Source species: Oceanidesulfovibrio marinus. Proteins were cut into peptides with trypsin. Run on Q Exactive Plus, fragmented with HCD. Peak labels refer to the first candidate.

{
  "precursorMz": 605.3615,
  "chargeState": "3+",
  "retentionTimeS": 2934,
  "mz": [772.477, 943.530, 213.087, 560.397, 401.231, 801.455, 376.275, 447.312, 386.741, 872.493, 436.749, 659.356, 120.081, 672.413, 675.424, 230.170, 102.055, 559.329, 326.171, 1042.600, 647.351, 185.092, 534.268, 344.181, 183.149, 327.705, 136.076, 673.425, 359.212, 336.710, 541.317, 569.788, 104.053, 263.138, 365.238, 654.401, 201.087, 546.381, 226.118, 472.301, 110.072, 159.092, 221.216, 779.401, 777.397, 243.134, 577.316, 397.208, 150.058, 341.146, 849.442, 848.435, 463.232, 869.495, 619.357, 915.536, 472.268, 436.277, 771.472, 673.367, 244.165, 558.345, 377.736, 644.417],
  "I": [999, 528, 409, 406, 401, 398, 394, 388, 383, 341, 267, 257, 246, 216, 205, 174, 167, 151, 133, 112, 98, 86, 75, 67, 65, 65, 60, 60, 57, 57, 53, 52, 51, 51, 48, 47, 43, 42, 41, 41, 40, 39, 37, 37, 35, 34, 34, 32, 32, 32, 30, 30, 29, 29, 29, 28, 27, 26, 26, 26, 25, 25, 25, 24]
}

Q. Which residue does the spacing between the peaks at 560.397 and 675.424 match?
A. Taking the difference yields 115.027, in agreement with aspartate (D), residue mass 115.027.

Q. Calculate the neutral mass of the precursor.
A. 1813.063 Da, found by subtracting 1.00728 from the m/z and multiplying the difference by 3.

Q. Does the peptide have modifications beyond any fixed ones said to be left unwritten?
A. Yes: a TMT 6/10/11-plex tag on the N-terminus and a TMT 6/10/11-plex tag on K13.

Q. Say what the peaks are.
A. 102.055 is Imm-E | 185.092 is internal PD-28 | 201.087 is internal EA | 213.087 is internal PD | 230.170 is tag ion | 243.134 is internal IE | 326.171 is internal PDL | 359.212 is b1 | 376.275 is y1 | 377.736 is y5-18^2+ | 386.741 is y5^2+ | 397.208 is internal PDLA | 436.277 is y6^2+ | 447.312 is y2 | 472.301 is b2 | 541.317 is b3-18 | 559.329 is b3 | 560.397 is y3 | 644.417 is a4 | 654.401 is b4-18 | 672.413 is b4 | 675.424 is y4 | 772.477 is y5 | 801.455 is b5 | 872.493 is b6 | 915.536 is a7 | 943.530 is b7 | 1042.600 is b8

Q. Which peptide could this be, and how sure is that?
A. (tmt)-ELSIEAAVPDLAK(tmt) (prob. 0.99)

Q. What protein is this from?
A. Iron-regulated protein (E8L03_09465, A0ABX6NEU6), residues 41 to 53; number of other genes with the same peptide: 1.

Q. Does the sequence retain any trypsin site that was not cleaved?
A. No.

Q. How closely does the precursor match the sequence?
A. The theoretical m/z is 605.3607, which gives an error of +1.3 ppm.

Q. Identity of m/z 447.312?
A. The peak at m/z 447.312 is assigned to y2, which represents the last 2 residues (AK), charge 1+.